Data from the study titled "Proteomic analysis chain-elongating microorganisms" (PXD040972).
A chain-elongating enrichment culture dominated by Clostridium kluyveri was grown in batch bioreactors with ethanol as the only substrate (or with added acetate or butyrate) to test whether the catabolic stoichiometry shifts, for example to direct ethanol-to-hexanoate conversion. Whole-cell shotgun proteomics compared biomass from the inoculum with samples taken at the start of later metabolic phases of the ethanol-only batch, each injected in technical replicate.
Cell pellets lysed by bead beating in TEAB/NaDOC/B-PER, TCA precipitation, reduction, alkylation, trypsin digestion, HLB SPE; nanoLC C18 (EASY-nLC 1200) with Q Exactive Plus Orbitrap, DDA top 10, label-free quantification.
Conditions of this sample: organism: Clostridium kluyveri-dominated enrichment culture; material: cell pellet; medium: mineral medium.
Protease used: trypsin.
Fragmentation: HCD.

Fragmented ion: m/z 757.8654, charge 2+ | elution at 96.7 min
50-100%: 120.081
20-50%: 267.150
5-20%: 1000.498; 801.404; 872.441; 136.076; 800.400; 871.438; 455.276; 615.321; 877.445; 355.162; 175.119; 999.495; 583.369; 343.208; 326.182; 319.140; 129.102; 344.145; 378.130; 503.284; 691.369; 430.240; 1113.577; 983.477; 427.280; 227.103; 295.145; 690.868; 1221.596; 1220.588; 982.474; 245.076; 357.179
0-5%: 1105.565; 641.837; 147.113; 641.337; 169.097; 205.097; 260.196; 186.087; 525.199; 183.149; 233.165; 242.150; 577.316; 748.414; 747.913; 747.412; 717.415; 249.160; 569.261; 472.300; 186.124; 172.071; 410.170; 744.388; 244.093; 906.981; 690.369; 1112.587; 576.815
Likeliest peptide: FFDDIC[Carbamidomethyl]TINEIK [confident]
Chemical formula: C68H103N15O22S; Cleavages seen: 8 of 11; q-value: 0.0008
Identified fragments:
y1	147.113
y2	260.196
y4	503.284
y6	717.415
y7	877.445
y9	1105.565
y10	1220.588
b2	295.145
b3	410.170
b4	525.199
y1-H2O	129.102
a2	267.150
internal DDI	344.145
internal INE	357.179
internal FDD	378.130
imm F	120.081
y10 isotope	1221.596